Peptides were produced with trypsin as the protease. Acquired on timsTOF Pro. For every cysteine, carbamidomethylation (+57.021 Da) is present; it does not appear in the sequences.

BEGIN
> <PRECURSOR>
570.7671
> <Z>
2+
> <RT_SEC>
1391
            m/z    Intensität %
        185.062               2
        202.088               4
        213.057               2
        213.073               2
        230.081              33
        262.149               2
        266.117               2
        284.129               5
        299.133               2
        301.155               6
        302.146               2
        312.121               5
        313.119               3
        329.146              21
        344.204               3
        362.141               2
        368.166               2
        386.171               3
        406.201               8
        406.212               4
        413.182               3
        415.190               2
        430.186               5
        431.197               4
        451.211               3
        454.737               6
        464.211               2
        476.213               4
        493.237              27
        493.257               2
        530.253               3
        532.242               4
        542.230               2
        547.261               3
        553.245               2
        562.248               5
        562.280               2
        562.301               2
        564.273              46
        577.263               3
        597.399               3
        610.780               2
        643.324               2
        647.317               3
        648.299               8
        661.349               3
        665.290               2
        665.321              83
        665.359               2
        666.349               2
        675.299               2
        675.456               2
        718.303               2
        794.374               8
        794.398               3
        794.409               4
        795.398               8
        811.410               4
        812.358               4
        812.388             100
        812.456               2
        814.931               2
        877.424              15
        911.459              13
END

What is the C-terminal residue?
R (arginine).

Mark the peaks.
y2 = 262.149, y4 = 406.201, y5 = 493.237, y6 = 564.273, y7 = 665.321, y8 = 812.388, y9 = 911.459, b2 = 230.081, b3 = 329.146, b4 = 476.213, b5 = 577.263, b6 = 648.299, y3-17 = 302.146, y7-18 = 647.317, y8-18 = 794.374, b3-17 = 312.121, b7-17 = 718.303, a3 = 301.155, precursor-17^2+ = 562.248

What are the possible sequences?
DNVFTASSGSR
Posterior probability: 99%

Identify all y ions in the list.
y2, y4, y5, y6, y7, y8 and y9.